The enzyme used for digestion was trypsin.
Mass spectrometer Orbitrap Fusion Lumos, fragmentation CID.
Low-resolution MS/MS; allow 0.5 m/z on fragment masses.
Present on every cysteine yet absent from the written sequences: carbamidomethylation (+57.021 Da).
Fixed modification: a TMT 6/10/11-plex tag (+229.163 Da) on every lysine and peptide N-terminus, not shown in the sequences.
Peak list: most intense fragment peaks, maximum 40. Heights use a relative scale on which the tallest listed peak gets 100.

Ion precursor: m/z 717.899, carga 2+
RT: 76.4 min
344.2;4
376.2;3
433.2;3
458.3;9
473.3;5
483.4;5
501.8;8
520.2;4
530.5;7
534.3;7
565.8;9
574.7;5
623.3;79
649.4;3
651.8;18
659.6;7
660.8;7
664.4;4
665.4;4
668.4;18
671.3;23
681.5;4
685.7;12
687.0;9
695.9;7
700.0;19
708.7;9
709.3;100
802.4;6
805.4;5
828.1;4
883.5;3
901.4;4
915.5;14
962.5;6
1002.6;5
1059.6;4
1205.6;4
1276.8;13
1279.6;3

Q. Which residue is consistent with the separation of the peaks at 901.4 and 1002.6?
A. Spacing 101.2 -> threonine (T), residue mass 101.0.

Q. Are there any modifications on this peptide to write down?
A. None to report.

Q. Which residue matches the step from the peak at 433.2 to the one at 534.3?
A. The gap amounts to 101.1; the matching residue is threonine (T) at residue mass 101.0.

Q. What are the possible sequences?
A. NEGGQSVTGK
Chance of being right: 99%

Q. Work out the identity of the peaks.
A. b1 344.2 | y1 376.2 | y2 433.2 | b2 473.3 | y3 534.3 | precursor-18^2 709.3 | b6 802.4 | b7-18 883.5 | b7 901.4 | y8 962.5 | b8 1002.6 | b9 1059.6

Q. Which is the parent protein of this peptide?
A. FGGY carbohydrate kinase domain-containing protein (Fggy, F1LSP9), residues 358 to 367.